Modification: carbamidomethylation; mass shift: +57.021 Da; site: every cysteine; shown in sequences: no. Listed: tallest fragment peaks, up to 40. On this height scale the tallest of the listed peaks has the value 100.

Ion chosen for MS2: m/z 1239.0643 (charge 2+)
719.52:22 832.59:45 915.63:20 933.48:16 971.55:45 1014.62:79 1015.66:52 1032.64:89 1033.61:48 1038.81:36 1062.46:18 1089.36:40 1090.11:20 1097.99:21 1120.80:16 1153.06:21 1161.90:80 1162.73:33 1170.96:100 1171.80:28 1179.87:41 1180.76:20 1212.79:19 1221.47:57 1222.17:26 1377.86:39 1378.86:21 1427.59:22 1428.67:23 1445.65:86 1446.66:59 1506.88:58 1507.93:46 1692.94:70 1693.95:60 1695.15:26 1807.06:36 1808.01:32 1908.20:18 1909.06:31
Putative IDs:
#1 YFAHSILTVSEEEWNTGETYT (prob. 0.99)
Chemical formula: C112H157N25O39
Calculated mass: 2476.1071 Da
Precursor error: +2.8 ppm
Explained intensity: 64%
Bonds covered: 10 of 20
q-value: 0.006
Source protein: Immunoglobulin heavy constant mu (IGHM, P01871)
Peptide ends: one end was not made by the enzyme
Order not shown by the fragments: Y1-I6, S10-E12, G17-Y20
Annotation: y8 971.55, y12 1445.65, b6 719.52, b7 832.59, b8 933.48, b9 1032.64, b12 1377.86, b13 1506.88, b14 1692.94, b15 1807.06, b16 1908.20, b20++ 1179.87, y12-H2O 1427.59, y12-NH3 1428.67, b8-H2O 915.63, b9-H2O 1014.62, b9-H2O M+1 1015.66, b9 M+1 1033.61, b12 M+1 1378.86, y12 M+1 1446.66, b13 M+1 1507.93, b14 M+1 1693.95, b15 M+1 1808.01

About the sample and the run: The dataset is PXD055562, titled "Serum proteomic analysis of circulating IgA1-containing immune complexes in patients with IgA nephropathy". Sample from Homo sapiens. Sample details: material: blood serum. The protease used was trypsin. Measurements were performed with LTQ Orbitrap Velos as the instrument. Fragment masses are of low resolution, good to about 0.5 m/z.